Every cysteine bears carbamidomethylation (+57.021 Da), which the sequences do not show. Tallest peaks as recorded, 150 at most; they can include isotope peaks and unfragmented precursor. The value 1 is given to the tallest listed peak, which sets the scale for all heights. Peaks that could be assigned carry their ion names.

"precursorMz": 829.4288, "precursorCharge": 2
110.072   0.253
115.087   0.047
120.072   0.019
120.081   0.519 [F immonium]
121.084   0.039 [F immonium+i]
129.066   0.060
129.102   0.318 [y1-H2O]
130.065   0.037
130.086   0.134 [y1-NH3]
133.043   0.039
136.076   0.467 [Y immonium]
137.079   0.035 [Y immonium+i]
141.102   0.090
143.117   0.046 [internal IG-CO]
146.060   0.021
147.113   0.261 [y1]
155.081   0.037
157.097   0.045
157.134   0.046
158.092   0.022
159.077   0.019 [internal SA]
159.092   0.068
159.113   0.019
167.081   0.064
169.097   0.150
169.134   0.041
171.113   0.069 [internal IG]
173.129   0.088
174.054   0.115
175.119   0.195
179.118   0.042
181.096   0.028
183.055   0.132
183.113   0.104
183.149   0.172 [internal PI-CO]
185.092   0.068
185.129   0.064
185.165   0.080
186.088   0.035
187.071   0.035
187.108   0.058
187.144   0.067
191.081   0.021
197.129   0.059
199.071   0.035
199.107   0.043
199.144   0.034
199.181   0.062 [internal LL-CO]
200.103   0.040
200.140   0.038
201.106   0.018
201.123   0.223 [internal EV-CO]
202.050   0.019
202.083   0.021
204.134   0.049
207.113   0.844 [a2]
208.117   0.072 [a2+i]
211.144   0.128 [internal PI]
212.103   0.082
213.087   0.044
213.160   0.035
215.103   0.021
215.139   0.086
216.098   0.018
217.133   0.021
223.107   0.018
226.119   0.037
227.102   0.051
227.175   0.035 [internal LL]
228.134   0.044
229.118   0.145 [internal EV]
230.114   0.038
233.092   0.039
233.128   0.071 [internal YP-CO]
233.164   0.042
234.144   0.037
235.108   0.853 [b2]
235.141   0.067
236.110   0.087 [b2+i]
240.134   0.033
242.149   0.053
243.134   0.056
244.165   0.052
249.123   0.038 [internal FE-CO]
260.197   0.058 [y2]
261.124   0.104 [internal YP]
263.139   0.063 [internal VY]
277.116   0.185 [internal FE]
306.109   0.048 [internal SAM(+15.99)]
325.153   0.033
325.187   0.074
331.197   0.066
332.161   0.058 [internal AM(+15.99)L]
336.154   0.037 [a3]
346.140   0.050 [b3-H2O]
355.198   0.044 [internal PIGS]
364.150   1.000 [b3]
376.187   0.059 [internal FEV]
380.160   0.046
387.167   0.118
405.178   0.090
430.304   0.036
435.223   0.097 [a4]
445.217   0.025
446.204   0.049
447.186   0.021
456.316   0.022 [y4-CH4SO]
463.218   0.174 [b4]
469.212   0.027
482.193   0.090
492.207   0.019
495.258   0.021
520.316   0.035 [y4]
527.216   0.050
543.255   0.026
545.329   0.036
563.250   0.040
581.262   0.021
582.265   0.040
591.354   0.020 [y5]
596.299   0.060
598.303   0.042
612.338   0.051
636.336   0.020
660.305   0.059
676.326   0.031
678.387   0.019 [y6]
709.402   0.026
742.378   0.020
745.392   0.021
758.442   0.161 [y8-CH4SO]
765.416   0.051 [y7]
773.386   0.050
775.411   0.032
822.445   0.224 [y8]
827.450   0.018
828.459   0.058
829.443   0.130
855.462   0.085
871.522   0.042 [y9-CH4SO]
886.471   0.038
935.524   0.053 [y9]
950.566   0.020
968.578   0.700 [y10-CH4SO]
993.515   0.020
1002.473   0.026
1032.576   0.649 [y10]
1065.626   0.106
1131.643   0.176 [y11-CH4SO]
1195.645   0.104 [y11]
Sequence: SFEVYPIGSSAM(+15.99)LLK
Conf.: high, 99%
Could also be: n/a
Modifications: oxidation on M12
Elemental formula: C76H120N16O23S
Theoretical neutral mass: 1656.8433 Da
Precursor error: -0.1 ppm
Bonds covered: 12 of 14
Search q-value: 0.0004
Observed mass: 1656.843 Da
Residues whose order the peaks leave open: S1-F2, M12-L13

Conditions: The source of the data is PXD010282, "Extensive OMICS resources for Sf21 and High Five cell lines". The study's record names Spodoptera frugiperda and Trichoplusia ni. Digest: trypsin. Charge deconvolution was applied to those fragments whose charge was readable.